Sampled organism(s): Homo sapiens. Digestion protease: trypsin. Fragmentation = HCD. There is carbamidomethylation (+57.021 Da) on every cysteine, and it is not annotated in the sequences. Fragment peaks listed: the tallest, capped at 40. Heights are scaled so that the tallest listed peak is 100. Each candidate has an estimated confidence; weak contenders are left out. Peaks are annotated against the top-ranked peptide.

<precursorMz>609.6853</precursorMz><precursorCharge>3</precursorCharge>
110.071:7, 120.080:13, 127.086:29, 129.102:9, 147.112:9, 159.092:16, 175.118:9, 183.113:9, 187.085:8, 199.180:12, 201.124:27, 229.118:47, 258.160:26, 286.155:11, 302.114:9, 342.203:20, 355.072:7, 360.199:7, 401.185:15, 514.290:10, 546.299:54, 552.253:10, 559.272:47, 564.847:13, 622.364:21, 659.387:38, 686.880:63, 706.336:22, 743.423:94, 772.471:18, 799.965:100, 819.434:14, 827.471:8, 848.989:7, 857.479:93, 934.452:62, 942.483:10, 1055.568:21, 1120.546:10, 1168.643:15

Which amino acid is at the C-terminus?
Arginine (R).

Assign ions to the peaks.
799.965 y14++; 743.423 y13++; 857.479 y15++; 686.880 y12++; 546.299 y5+; 229.118 b2+; 659.387 y6+; 201.124 a2+; 622.364 y11++; 1055.568 b9+; 342.203 b3+; 772.471 y7+; 1168.643 b10+; 564.847 y10++; 942.483 b8+; 175.118 y1+; 360.199 y3+

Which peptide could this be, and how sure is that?
LDLLEDRSLLLSVNAR
Estimated confidence: 99%

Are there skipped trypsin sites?
The chain stayed uncut after R7, which makes 1.

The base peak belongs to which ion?
m/z 799.965 is y14++: the last 14 residues (LLEDRSLLLSVNAR), charge 2+.